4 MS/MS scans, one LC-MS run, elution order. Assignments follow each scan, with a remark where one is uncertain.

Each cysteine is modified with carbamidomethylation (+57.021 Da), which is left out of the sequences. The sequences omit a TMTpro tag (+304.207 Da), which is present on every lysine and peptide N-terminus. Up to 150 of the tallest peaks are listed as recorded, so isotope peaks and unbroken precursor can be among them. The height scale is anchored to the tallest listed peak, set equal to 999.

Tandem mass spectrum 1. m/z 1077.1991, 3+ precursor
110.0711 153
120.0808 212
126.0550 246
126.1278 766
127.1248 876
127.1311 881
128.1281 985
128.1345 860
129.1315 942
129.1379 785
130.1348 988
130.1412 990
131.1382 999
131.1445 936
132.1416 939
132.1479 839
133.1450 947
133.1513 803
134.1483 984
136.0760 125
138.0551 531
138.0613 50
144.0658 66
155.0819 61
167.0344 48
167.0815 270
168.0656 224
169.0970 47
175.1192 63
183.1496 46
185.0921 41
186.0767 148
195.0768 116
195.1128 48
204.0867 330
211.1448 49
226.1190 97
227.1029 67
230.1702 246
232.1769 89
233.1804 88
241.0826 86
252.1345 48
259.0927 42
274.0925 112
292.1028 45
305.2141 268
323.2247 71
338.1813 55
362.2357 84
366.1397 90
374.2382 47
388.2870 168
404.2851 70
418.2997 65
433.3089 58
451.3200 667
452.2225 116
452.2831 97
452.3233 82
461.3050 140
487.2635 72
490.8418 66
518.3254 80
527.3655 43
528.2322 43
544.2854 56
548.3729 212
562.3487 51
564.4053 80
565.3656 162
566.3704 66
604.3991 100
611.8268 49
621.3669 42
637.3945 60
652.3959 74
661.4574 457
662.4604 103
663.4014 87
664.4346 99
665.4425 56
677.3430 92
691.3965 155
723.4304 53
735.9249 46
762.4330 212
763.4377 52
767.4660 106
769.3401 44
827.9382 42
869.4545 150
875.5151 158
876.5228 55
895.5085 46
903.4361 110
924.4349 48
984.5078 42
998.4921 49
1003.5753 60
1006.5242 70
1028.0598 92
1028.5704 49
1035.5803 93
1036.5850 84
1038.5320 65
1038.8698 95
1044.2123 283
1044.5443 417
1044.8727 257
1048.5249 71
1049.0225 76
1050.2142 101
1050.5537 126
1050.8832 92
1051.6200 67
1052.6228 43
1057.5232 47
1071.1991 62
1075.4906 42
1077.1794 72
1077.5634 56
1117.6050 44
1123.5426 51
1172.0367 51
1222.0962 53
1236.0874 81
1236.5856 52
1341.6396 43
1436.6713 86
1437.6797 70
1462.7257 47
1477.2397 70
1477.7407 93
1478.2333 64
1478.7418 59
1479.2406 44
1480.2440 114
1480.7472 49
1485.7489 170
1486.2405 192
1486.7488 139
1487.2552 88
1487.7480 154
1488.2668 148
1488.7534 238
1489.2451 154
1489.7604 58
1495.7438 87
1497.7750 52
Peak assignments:
y1 +K	451.3200
y2 +L	564.4053
y3 +P	661.4574
y6 +MNE	1035.5803
b1 +G	362.2357
b2 +V	461.3050
b3 +T	562.3487
b4 +E	691.3965
b5 +A	762.4330
b6 +I	875.5151
b7 +Q	1003.5753
b12(2+)	827.9382
b16-H3PO4(2+)	1048.5249
a2	433.3089
a4	663.4014
precursor-H3PO4(3+)	1044.2123
precursor-NH3(3+)	1071.1991
imm(F)	120.0808
tag ion	305.2141
reporter ion	126.1278
reporter ion	127.1248
reporter ion	127.1311
reporter ion	128.1281
reporter ion	128.1345
reporter ion	129.1315
reporter ion	129.1379
reporter ion	130.1348
reporter ion	130.1412
reporter ion	131.1382
reporter ion	131.1445
reporter ion	132.1416
reporter ion	132.1479
reporter ion	133.1450
reporter ion	133.1513
reporter ion	134.1483
y1 M+1	452.3233
y3 M+1	662.4604
b5 M+1	763.4377
b6 M+1	876.5228
y6 M+1	1036.5850
precursor-H3PO4(3+) M+1	1044.5443
precursor-H3PO4(3+) M+2	1044.8727
b16-H3PO4(2+) M+1	1049.0225
First choice: GVTEAIQNFSFRS[Phospho]QEDMNEPLK selected as M+1 0.55; else GVTEAIQNFS[Phospho]FRSQEDMNEPLK selected as M+1 0.35

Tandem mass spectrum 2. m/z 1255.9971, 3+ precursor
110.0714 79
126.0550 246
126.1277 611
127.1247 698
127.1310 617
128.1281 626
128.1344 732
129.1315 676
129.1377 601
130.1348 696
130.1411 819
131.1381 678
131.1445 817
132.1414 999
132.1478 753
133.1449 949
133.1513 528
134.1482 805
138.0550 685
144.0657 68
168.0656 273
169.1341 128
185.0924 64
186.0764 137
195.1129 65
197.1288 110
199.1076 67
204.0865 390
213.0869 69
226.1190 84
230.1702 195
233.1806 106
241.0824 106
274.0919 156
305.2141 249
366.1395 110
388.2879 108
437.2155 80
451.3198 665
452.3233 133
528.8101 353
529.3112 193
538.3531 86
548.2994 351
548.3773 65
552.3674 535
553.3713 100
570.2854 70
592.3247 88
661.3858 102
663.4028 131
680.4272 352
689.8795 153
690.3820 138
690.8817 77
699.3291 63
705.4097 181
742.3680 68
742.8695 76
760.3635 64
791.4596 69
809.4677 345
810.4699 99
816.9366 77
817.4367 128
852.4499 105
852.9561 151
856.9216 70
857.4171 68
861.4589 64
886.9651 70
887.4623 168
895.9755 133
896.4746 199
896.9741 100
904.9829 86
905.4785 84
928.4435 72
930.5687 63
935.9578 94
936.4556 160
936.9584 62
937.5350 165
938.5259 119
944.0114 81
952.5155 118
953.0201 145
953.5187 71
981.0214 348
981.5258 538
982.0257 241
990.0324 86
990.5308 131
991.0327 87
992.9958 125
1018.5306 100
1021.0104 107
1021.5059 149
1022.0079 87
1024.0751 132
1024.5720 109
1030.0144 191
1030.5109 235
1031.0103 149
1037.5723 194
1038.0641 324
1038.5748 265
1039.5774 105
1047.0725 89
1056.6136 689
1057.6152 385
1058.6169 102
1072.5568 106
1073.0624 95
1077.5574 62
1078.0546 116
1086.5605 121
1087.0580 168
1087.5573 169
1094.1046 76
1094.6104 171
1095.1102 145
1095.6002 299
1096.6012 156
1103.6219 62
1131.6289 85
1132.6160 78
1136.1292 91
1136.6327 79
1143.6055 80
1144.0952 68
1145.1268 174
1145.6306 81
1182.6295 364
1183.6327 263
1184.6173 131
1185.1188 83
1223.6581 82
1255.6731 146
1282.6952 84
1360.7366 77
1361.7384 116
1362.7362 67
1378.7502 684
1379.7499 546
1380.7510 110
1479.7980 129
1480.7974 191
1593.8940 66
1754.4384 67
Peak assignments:
y1 +K	451.3198
y2 +T	552.3674
y3 +Q	680.4272
y4 +E	809.4677
y5 +Q	937.5350
y7 +GT	1095.6002
y8 +S	1182.6295
y10 +PV	1378.7502
y10(2+)	689.8795
y11 +T	1479.7980
b3 +GAD	548.2994
b4 +I	661.3858
b6 +LR	930.5687
b17(2+)	1030.0144
b18(2+) +L	1086.5605
y3-NH3	663.4028
y4-H2O	791.4596
y10-H2O	1360.7366
b8-H3PO4	1056.6136
b8-H3PO4(2+)	528.8101
b11-H2O(2+)	742.3680
b13-H3PO4(2+)	816.9366
b13-H2O(2+)	856.9216
b14-H3PO4(2+)	852.4499
b15-H3PO4(2+)	895.9755
b15-H2O(2+)	935.9578
b15-NH3(2+)	936.4556
b16-H3PO4(2+)	952.5155
b16-NH3(2+)	992.9958
b17-H3PO4(2+)	981.0214
b17-H2O(2+)	1021.0104
b17-NH3(2+)	1021.5059
b18-H3PO4(2+)	1037.5723
b18-H2O(2+)	1077.5574
b19-H3PO4(2+)	1094.1046
b20-H2O(2+)	1184.6173
internal PV-CO	169.1341
internal PS	185.0924
internal PV	197.1288
internal TP	199.1076
internal PVSGTQ	570.2854
tag ion	305.2141
reporter ion	126.1277
reporter ion	127.1247
reporter ion	127.1310
reporter ion	128.1281
reporter ion	128.1344
reporter ion	129.1315
reporter ion	129.1377
reporter ion	130.1348
reporter ion	130.1411
reporter ion	131.1381
reporter ion	131.1445
reporter ion	132.1414
reporter ion	132.1478
reporter ion	133.1449
reporter ion	133.1513
reporter ion	134.1482
y1 M+1	452.3233
b8-H3PO4(2+) M+1	529.3112
y2 M+1	553.3713
y10(2+) M+1	690.3820
y10(2+) M+2	690.8817
b11-H2O(2+) M+1	742.8695
y4 M+1	810.4699
b13-H3PO4(2+) M+1	817.4367
b14-H3PO4(2+) M+1	852.9561
b13-H2O(2+) M+1	857.4171
b15-H3PO4(2+) M+1	896.4746
b15-H3PO4(2+) M+2	896.9741
b15-NH3(2+) M+1	936.9584
b16-H3PO4(2+) M+1	953.0201
b16-H3PO4(2+) M+2	953.5187
b17-H3PO4(2+) M+1	981.5258
b17-H3PO4(2+) M+2	982.0257
b17-NH3(2+) M+1	1022.0079
b17(2+) M+1	1030.5109
b17(2+) M+2	1031.0103
b8-H3PO4 M+1	1057.6152
b8-H3PO4 M+2	1058.6169
b18-H2O(2+) M+1	1078.0546
b18(2+) M+1	1087.0580
b18(2+) M+2	1087.5573
b19-H3PO4(2+) M+1	1094.6104
b19-H3PO4(2+) M+2	1095.1102
y7 M+1	1096.6012
y8 M+1	1183.6327
b20-H2O(2+) M+1	1185.1188
y10-H2O M+1	1361.7384
y10-H2O M+2	1362.7362
y10 M+1	1379.7499
y10 M+2	1380.7510
y11 M+1	1480.7974
First choice: GADILRGS[Phospho]PSYTQASLGLLTPVSGTQEQTK selected as M+2 0.99
Formula: C148[13C]14H270N39[15N]4O56P | Bonds covered: 14 of 29 | Order taken from the database: G1-D3, L5-R6, G7-G17, P21-V22, G24-T25

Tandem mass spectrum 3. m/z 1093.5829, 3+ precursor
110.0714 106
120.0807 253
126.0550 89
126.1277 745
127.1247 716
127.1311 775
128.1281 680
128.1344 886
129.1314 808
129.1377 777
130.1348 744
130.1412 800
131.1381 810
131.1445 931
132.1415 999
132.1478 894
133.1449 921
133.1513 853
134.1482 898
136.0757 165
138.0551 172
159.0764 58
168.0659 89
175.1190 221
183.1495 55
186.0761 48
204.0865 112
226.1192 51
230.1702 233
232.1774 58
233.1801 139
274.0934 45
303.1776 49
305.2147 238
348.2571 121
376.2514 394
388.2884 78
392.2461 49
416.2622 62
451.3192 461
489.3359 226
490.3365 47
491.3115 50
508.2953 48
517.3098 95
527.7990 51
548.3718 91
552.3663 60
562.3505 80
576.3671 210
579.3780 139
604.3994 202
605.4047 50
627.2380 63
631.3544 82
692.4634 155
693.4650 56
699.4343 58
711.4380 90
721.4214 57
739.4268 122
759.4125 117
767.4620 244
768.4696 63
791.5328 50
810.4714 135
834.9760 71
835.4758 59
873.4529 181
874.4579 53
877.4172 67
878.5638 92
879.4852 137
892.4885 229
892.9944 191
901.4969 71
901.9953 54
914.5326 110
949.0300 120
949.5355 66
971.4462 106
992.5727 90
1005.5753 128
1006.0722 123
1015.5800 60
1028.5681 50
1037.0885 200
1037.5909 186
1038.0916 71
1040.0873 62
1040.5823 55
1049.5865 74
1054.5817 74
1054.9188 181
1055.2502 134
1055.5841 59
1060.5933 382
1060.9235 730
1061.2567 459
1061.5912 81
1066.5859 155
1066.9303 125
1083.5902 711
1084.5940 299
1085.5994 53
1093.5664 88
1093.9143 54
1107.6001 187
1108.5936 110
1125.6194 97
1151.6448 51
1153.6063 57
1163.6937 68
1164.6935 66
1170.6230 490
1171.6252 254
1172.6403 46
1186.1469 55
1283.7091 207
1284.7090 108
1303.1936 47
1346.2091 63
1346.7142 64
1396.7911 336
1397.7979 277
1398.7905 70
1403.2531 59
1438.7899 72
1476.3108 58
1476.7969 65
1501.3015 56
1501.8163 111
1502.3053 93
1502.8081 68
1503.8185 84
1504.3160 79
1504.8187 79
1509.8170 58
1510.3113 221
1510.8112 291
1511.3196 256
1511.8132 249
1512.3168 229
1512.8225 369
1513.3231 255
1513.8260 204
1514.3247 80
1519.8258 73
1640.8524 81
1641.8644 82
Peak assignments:
y1 +R	175.1190
y2 +Q	303.1776
y3 +L	416.2622
y4 +T	517.3098
y5 +N	631.3544
y6 +Q	759.4125
y7 +N	873.4529
y9 +PI	1083.5902
y10 +S	1170.6230
y11 +L	1283.7091
y12 +L	1396.7911
y14 +ED	1640.8524
y15(2+) +K	1037.0885
b1 +A	376.2514
b2 +L	489.3359
b3 +S	576.3671
b4 +Y	739.4268
b5 +A	810.4714
y10-NH3	1153.6063
y15-NH3(2+)	1028.5681
y21-H3PO4(2+)	1346.2091
b4-H2O	721.4214
b6-H3PO4	879.4852
b7-H3PO4	992.5727
b8-H3PO4	1107.6001
b10-H3PO4(2+)	834.9760
b11-H3PO4(2+)	892.4885
b12-H3PO4(2+)	949.0300
b13-H3PO4(2+)	1005.5753
a1	348.2571
a3	548.3718
a4	711.4380
precursor-H3PO4(3+)	1060.5933
internal KE	562.3505
imm(Y)	136.0757
tag ion	305.2147
reporter ion	126.1277
reporter ion	127.1247
reporter ion	127.1311
reporter ion	128.1281
reporter ion	128.1344
reporter ion	129.1314
reporter ion	129.1377
reporter ion	130.1348
reporter ion	130.1412
reporter ion	131.1381
reporter ion	131.1445
reporter ion	132.1415
reporter ion	132.1478
reporter ion	133.1449
reporter ion	133.1513
reporter ion	134.1482
b2 M+1	490.3365
b10-H3PO4(2+) M+1	835.4758
y7 M+1	874.4579
b11-H3PO4(2+) M+1	892.9944
b12-H3PO4(2+) M+1	949.5355
b13-H3PO4(2+) M+1	1006.0722
y15(2+) M+1	1037.5909
y15(2+) M+2	1038.0916
precursor-H3PO4(3+) M+1	1060.9235
precursor-H3PO4(3+) M+2	1061.2567
precursor-H3PO4(3+) M+3	1061.5912
y9 M+1	1084.5940
y9 M+2	1085.5994
b8-H3PO4 M+1	1108.5936
y10 M+1	1171.6252
y11 M+1	1284.7090
y21-H3PO4(2+) M+1	1346.7142
y12 M+1	1397.7979
y12 M+2	1398.7905
y14 M+1	1641.8644
First choice: ALSYAS[Phospho]LDKEDLLSPINQNTLQR selected as M+1 0.99
Formula: C128[13C]14H236N33[15N]4O48P | Bonds covered: 18 of 22 | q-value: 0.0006 | Order taken from the database: S6-D8, E10-D11, P15-I16

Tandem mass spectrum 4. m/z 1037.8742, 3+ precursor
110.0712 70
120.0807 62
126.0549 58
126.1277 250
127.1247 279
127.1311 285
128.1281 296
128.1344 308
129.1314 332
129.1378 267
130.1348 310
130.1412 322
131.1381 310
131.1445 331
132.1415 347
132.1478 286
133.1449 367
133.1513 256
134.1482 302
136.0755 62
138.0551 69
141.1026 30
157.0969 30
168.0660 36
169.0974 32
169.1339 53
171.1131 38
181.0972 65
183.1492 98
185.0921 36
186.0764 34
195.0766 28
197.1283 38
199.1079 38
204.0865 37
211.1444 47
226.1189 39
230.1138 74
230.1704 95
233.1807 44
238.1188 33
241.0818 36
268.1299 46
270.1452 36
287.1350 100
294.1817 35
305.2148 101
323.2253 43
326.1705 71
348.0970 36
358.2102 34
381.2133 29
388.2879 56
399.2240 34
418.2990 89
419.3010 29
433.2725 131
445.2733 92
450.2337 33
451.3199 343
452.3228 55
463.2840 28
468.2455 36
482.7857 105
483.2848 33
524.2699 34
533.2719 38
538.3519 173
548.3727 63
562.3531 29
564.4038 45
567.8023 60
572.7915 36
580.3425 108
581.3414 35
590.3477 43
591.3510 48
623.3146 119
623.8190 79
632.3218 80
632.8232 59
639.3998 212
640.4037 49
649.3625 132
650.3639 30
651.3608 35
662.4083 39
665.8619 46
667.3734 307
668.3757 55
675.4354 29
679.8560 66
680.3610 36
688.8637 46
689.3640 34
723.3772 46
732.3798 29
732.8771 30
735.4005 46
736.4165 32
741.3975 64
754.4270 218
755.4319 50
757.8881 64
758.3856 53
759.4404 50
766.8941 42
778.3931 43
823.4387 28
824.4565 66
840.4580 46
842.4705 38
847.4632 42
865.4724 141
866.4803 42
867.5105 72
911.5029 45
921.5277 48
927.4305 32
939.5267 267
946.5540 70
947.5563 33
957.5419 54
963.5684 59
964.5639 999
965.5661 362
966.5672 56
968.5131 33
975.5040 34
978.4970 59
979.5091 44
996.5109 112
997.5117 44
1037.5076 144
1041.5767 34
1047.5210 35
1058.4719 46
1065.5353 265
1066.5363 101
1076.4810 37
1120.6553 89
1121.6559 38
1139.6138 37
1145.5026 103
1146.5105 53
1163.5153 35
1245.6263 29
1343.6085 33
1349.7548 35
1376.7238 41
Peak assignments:
y1 +K	451.3199
y2 +S	538.3519
y3 +T	639.3998
y4 +D	754.4270
y5 +L	867.5105
y6 +P	964.5639
y6(2+)	482.7857
y8 +GV	1120.6553
y10 +TQ	1349.7548
b1 +Q	433.2725
b2 +F	580.3425
b3 +S	667.3734
b5 +PT	865.4724
b6 +M	996.5109
b7 +S[Phospho]	1163.5153
y4-H2O	736.4165
y6-H2O	946.5540
b3-H2O	649.3625
b5-H2O	847.4632
b6-H2O	978.4970
b7-H3PO4	1065.5353
b7-H2O	1145.5026
b9-H2O	1343.6085
b10-H3PO4	1376.7238
a6	968.5131
internal GV	157.0969
internal VP-CO	169.1339
internal PT-CO	171.1131
internal PT-H2O	181.0972
internal PL-CO	183.1492
internal SP	185.0921
internal VP	197.1283
internal PT	199.1079
internal PL	211.1444
internal TQ	230.1138
internal TQG	287.1350
internal PLD	326.1705
internal PTLS	399.2240
imm(F)	120.0807
tag ion	305.2148
reporter ion	126.1277
reporter ion	127.1247
reporter ion	127.1311
reporter ion	128.1281
reporter ion	128.1344
reporter ion	129.1314
reporter ion	129.1378
reporter ion	130.1348
reporter ion	130.1412
reporter ion	131.1381
reporter ion	131.1445
reporter ion	132.1415
reporter ion	132.1478
reporter ion	133.1449
reporter ion	133.1513
reporter ion	134.1482
y1 M+1	452.3228
y6(2+) M+1	483.2848
b2 M+1	581.3414
y3 M+1	640.4037
b3-H2O M+1	650.3639
b3 M+1	668.3757
y4 M+1	755.4319
b5 M+1	866.4803
y6-H2O M+1	947.5563
y6 M+1	965.5661
y6 M+2	966.5672
b6-H2O M+1	979.5091
b6 M+1	997.5117
b7-H3PO4 M+1	1066.5363
y8 M+1	1121.6559
b7-H2O M+1	1146.5105
First choice: QFSPTMS[Phospho]PTLSSITQGVPLDTSK selected as M+1 0.60; else QFS[Phospho]PTMSPTLSSITQGVPLDTSK selected as M+1 0.35; else QFSPT[Phospho]MSPTLSSITQGVPLDTSK selected as M+1 0.05

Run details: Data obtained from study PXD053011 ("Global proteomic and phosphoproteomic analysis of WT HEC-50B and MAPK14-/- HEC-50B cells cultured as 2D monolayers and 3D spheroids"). Species of origin: Homo sapiens. CSK lysis, reduction/alkylation, LysC/trypsin digestion, TMTpro 16plex labelling, pooling, high pH reversed-phase fractionation, Fe-NTA phosphopeptide enrichment; nanoLC on Aurora C18, 100 min gradient, Orbitrap Exploris 480 turboTMTpro, HCD. Experimental condition: strain: HEC-50B; material: cells; time: 12 days culture; extract: phosphopeptides (Fe-NTA enrichment); mixed conditions: wild type and MAPK14 knockout, 2D monolayer and 3D spheroid; fraction: 2. For digestion, trypsin was used. The spectra come from Orbitrap Exploris 480, and fragmentation was by HCD.